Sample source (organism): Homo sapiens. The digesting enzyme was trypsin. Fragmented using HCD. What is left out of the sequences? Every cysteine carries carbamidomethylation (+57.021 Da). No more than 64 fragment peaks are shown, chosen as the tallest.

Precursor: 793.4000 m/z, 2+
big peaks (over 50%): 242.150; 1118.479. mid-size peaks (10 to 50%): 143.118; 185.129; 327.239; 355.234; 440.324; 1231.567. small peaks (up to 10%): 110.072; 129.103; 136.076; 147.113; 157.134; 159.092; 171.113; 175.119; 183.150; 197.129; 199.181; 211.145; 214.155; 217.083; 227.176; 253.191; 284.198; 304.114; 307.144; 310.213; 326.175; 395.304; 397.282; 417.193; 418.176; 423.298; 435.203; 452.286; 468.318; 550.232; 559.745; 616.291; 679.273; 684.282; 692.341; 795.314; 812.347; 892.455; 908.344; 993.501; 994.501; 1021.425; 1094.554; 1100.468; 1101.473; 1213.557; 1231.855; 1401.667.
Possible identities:
1. IAGILPLDNEDQCK - 0.99
Molecular formula: C67H112N18O24S; Calculated monoisotopic mass: 1584.7818 Da; Intensity explained: 90%; Bonds covered: 11 of 13; Source protein: Centriolar coiled-coil protein of 110 kDa (CCP110, O43303); Organism: Homo sapiens; Neutral mass: 1584.785 Da; Order taken from the database: I1-A2, D8-N9
Fragment assignments:
147.11,y1
307.14,y2
435.20,y3
550.23,y4
679.27,y5
908.34,y7
1021.43,y8
1118.48,y9
559.75,y9++
1231.57,y10
616.29,y10++
1401.67,y12
185.13,b2
242.15,b3
355.23,b4
468.32,b5
129.10,y1-H2O
417.19,y3-H2O
418.18,y3-NH3
1100.47,y9-H2O
1213.56,y10-H2O
157.13,a2
214.16,a3
327.24,a4
440.32,a5
143.12,internal-GI-CO
171.11,internal-GI
183.15,internal-LP-CO
199.18,internal-IL-CO
211.15,internal-LP
227.18,internal-IL
284.20,internal-GIL
684.28,internal-PLDNED